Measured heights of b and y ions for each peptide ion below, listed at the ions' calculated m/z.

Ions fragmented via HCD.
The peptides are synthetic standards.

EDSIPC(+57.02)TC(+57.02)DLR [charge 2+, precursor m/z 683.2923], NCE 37
175.12 8 y(1)
245.08 15 b(2)
288.20 40 y(2)
332.11 14 b(3)
403.23 1 y(3)
461.20 9 y(7)++
563.26 3 y(4)
664.31 11 y(5)
824.34 13 y(6)
921.39 100 y(7)
1034.48 2 y(8)
1121.51 3 y(9)

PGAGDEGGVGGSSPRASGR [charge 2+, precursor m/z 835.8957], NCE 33
155.08 7 b(2)
175.12 6 y(1)
226.12 8 b(3)
232.14 4 y(2)
283.14 6 b(4)
390.21 10 y(4)
398.17 22 b(5)
527.21 6 b(6)
572.79 23 y(13)++
637.32 100 y(14)++
641.25 2 b(8)
643.36 4 y(6)
694.83 4 y(15)++
723.34 4 y(16)++
740.32 7 b(9)
758.86 8 y(17)++
787.37 10 y(18)++
874.45 2 y(9)
931.47 10 y(10)
1144.58 5 y(13)
1281.58 4 b(15)
1496.67 3 b(18)

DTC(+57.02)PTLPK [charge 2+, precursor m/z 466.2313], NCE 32
147.11 13 y(1)
217.08 20 b(2)
244.17 100 y(2)
278.18 4 y(5)++
357.25 14 y(3)
358.19 27 y(6)++
377.11 6 b(3)
408.72 3 y(7)++
458.30 8 y(4)
555.35 92 y(5)
688.30 2 b(6)
715.38 43 y(6)
816.43 8 y(7)

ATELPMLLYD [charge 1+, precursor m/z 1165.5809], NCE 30
173.09 33 b(2)
297.11 56 y(2)
302.13 100 b(3)
415.22 76 b(4)
643.31 41 b(6)
751.37 55 y(6)
756.40 67 b(7)

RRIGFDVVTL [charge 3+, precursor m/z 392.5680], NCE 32
132.10 9 y(1)
233.15 6 y(2)
373.21 100 b(6)++
422.74 16 b(7)++
472.28 7 b(8)++
745.41 2 b(6)
844.48 3 b(7)